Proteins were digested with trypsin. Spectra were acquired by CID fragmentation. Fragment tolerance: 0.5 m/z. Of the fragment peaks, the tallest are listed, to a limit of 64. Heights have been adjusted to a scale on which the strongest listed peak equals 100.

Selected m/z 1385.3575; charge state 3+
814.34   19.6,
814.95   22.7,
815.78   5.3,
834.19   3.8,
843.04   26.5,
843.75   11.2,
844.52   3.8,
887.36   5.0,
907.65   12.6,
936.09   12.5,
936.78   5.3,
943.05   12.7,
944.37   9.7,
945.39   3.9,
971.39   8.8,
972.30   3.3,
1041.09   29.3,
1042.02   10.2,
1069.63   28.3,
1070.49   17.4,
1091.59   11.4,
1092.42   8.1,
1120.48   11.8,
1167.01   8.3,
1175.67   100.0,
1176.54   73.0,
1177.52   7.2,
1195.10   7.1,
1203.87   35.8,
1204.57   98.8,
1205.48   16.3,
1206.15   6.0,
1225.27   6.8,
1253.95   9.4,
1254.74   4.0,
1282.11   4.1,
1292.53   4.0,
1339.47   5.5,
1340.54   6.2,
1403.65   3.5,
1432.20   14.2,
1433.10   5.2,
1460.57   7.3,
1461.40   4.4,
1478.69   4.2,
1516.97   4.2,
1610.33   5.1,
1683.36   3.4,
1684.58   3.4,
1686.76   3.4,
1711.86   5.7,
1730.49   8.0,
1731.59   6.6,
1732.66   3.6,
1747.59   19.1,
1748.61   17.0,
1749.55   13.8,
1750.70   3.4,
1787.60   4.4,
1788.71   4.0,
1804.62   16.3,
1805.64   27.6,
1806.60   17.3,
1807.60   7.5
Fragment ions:
* 814.34 = y15^2
* 907.65 = y16^2
* 943.05 = y17^2
* 1041.09 = y19^2
* 1091.59 = y20^2
* 1175.67 = y22^2
* 1225.27 = y23^2
* 1282.11 = y24^2
* 1339.47 = y25^2
* 1432.20 = y27^2
* 1292.53 = b11
* 1804.62 = b16
ID: [+57.0215]-LFATEATSDWLNANNVPATPVAWPSQEGQNPSLSSIRK 0.30 or something else 0.70
Neutral mass: 4153.051 Da